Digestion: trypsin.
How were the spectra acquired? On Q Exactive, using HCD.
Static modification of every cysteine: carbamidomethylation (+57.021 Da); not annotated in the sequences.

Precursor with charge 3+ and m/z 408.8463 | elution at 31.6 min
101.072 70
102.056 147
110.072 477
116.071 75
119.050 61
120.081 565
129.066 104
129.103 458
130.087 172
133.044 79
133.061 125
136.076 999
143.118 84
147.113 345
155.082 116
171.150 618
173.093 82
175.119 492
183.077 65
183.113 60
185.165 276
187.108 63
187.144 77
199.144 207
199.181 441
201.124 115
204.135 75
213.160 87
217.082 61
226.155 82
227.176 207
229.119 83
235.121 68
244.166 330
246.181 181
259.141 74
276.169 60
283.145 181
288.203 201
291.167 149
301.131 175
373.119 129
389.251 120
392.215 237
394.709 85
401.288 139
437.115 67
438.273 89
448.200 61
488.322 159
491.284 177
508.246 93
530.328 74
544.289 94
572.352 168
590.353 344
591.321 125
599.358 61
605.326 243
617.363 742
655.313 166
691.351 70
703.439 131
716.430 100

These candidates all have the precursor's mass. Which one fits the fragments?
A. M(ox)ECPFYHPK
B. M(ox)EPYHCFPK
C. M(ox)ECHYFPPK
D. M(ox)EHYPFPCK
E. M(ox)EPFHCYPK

A, M(ox)ECPFYHPK. Matching the b and y ions to the spectrum gives 6 for A, 2 for B, 4 for C, 1 for D and 2 for E.

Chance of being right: 99%
Peaks accounted for:
102.056 immonium E
110.072 immonium H
120.081 immonium F
129.103 y1-H2O
130.087 y1-NH3
133.044 immonium C(cam)
136.076 immonium Y
147.113 y1
226.155 y2-H2O
244.166 y2
373.119 b3-CH4SO
394.709 y6++
437.115 b3
448.200 FYH internal
544.289 y4
691.351 y5